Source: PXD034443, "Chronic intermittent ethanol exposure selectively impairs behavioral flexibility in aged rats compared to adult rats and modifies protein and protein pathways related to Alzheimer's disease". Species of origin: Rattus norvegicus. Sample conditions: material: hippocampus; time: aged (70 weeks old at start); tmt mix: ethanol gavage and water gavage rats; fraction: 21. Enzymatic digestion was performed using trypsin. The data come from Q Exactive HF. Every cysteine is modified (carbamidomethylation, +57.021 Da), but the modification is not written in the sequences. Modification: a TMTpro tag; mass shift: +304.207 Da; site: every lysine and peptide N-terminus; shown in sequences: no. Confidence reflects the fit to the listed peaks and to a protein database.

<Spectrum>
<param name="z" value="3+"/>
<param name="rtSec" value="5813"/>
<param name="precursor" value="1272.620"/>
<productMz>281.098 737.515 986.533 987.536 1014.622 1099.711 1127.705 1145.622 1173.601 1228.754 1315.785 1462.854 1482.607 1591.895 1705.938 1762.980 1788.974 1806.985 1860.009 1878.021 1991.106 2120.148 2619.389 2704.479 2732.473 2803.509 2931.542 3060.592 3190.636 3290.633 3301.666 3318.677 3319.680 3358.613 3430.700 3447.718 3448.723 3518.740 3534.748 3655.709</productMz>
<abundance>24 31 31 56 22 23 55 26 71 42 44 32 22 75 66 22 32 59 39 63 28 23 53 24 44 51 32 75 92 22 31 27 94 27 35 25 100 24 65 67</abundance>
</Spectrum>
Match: KYGGITSFENTAIEVDREIAEEEEESMM
Estimated probability: 99%
Also possible: none close
Mods: only the fixed ones; Chemical formula: C151[13C]14H261N35[15N]4O59S2; Matched intensity: 72%; Taxon: Rattus norvegicus
Fragment ions: y2 at 281.098; b1 at 737.515; b13-NH3²⁺ at 987.536; b4 at 1014.622; a5 at 1099.711; b5 at 1127.705; b6 at 1228.754; b7 at 1315.785; b8 at 1462.854; y12 at 1482.607; b9 at 1591.895; b10 at 1705.938; b11-H2O at 1788.974; b11 at 1806.985; b12-H2O at 1860.009; b12 at 1878.021; b13 at 1991.106; b14 at 2120.148; b18 at 2619.389; a19 at 2704.479; b19 at 2732.473; b20 at 2803.509; b23 at 3190.636; b24-H2O at 3301.666; b24 at 3319.680; b25-H2O at 3430.700; b25 at 3448.723; b26-NH3 at 3518.740